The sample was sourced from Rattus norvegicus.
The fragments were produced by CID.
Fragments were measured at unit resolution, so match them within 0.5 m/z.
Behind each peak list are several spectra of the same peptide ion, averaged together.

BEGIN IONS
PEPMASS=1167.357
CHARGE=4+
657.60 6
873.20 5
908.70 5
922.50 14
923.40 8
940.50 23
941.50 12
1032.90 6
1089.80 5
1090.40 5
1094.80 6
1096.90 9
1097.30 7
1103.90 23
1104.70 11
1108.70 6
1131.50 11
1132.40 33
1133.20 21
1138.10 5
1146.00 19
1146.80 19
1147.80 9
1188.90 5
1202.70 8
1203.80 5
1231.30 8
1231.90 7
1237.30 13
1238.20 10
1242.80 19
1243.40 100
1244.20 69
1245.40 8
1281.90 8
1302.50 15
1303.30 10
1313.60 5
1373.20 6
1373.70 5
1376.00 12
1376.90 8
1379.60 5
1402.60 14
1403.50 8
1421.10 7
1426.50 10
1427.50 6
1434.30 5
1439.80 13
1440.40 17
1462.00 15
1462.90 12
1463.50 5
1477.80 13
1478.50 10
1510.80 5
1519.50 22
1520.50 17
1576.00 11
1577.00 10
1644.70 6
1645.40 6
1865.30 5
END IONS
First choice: VHIISFKDPNPMHIDATFNIIGPGLVLSNPDRPC(cam)HQIDLFK
Probability: 90%
Monoisotopic mass: 4665.3988 Da
Matched intensity: 50%
Residues the ladder does not order: V1-H2, I4-S5, F6-D8, P9-M12, P23-D31, R32-K41
Explained peaks: {"y33³⁺": 1243.40, "y20²⁺": 1132.40, "b8": 940.50, "y19²⁺": 1103.90, "y27²⁺": 1519.50, "b20²⁺": 1146.00, "y23²⁺": 1302.50, "y26²⁺ or b27-H2O²⁺": 1462.00, "b8-H2O": 922.50, "y38³⁺": 1439.80, "y39³⁺": 1477.80, "b8 13C": 941.50, "y24²⁺": 1376.00, "y28²⁺": 1576.00, "y25²⁺": 1426.50, "y29³⁺": 1096.90, "b22²⁺": 1231.30, "b21²⁺": 1202.70, "y29²⁺": 1644.70, "y36³⁺": 1373.20, "y10²⁺": 657.60, "y21²⁺": 1188.90, "b19²⁺": 1089.80, "y10": 1313.60, "b15²⁺": 873.20, "b12": 1379.60, "b16²⁺": 908.70}